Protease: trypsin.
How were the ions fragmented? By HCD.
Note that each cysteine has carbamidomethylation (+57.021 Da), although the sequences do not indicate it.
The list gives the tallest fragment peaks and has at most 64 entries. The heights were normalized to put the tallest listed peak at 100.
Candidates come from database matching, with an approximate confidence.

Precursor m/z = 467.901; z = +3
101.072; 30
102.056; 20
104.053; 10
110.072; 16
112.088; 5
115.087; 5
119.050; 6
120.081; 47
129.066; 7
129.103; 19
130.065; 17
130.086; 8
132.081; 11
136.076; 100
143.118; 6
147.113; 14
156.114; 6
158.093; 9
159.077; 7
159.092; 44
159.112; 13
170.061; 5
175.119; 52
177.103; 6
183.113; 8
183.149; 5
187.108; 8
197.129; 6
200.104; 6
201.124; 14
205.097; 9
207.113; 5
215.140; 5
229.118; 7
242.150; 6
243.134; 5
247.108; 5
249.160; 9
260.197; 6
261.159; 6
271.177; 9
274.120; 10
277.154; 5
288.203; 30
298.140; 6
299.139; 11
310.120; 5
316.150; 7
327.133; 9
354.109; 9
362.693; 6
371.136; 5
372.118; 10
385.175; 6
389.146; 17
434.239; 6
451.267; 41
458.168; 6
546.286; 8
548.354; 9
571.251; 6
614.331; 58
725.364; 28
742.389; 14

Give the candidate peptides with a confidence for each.
WSDLSAQYYLR - secure

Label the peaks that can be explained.
immonium Y = 136.076 | y4+ = 614.331 | y1+ = 175.119 | immonium W = 159.092 | y3+ = 451.267 | immonium Q = 101.072 | y2+ = 288.203 | y5-NH3+ = 725.364 | b3+ = 389.146 | int(LS) = 201.124 | y5+ = 742.389 | int(YY-CO) = 299.139 | b2+ = 274.120 | int(YL-CO) = 249.160 | int(YY) = 327.133 | y2-NH3+ = 271.177 | y1-NH3+ = 158.093 | int(LS-H2O) = 183.113 | int(SDL) = 316.150 | int(DL) = 229.118 | int(SA) = 159.077 | int(SDL-H2O) = 298.140 | int(AQ) = 200.104 | y3-NH3+ = 434.239 | b5-H2O+ = 571.251 | immonium R-NH3 = 112.088 | b3-H2O+ = 371.136 | int(YL) = 277.154

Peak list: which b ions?
b2 and b3.

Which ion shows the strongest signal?
The peak at m/z 136.076 is the ion immonium Y, which here means the immonium ion of tyrosine.